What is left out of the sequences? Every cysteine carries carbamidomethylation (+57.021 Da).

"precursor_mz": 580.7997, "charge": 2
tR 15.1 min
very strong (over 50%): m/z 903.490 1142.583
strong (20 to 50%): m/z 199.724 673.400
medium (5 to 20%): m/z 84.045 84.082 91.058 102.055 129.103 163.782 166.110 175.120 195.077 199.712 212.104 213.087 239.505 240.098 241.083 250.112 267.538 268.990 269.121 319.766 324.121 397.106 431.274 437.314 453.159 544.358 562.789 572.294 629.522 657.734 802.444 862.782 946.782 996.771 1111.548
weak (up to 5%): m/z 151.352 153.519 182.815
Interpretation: QETEEIQKR
Est. probability: 0.99
PTMs: none
Share of listed intensity explained: 36%
Bonds covered: 6 of 8
Precursor neutral mass: 1159.585 Da
Peaks accounted for: {"903.490": "y7", "673.400": "y5", "544.358": "y4", "431.274": "y3", "802.444": "y6", "175.120": "y1", "241.083": "b2-NH3", "240.098": "b2-H2O", "102.055": "imm E", "84.045": "imm E-H2O", "84.082": "imm K-NH3"}

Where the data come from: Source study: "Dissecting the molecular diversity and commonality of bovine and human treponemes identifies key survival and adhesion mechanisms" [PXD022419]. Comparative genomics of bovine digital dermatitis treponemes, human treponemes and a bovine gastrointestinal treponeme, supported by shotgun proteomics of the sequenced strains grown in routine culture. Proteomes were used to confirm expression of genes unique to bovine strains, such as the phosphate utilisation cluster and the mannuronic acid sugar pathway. Experimental condition: organism: Treponema phagedenis; material: cell pellet. Enzyme used for proteolysis: trypsin. The data come from Q Exactive.